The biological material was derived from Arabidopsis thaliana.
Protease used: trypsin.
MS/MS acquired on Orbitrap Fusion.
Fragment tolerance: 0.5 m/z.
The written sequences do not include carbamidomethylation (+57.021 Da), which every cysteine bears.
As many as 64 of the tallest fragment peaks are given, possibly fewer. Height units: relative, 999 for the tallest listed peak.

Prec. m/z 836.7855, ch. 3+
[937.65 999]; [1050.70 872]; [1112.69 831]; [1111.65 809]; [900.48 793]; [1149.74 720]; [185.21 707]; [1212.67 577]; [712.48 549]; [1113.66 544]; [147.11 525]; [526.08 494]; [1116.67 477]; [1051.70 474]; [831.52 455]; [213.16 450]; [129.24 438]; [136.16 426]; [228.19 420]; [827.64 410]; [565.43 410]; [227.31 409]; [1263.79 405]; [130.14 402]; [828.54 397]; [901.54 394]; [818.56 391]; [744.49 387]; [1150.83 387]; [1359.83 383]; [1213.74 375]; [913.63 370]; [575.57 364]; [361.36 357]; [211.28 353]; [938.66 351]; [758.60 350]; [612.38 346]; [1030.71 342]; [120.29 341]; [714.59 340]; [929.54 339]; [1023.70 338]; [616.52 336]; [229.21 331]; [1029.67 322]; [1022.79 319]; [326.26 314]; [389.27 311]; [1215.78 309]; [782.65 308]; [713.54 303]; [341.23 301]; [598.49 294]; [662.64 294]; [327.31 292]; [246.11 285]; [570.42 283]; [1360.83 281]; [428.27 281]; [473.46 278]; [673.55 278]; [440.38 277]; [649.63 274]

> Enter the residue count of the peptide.
Length: 23 residues.

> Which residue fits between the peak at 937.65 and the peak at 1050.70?
Spacing 113.05 -> leucine or isoleucine (L/I), residue mass 113.08.

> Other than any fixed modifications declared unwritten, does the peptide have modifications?
No, none to report.

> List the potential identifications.
VIAAEKPDLIVFTGDNIFGFDVK (prob. 0.99)

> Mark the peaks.
147.11: y1
246.11: y2
361.36: y3
565.43: y5
712.48: y6
1111.65: y10
1212.67: y11
1359.83: y12
900.48: y16 2+
213.16: b2
612.38: b6
937.65: b9
1050.70: b10
526.08: b10 2+
1149.74: b11
575.57: b11 2+
185.21: a2
120.29: Imm-F
713.54: y6 13C
938.66: b9 13C
1051.70: b10 13C
1150.83: b11 13C
1213.74: y11 13C
1360.83: y12 13C

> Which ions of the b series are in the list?
b2, b6, b9, b10 and b11.

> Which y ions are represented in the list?
y1, y2, y3, y5, y6, y10, y11, y12 and y16.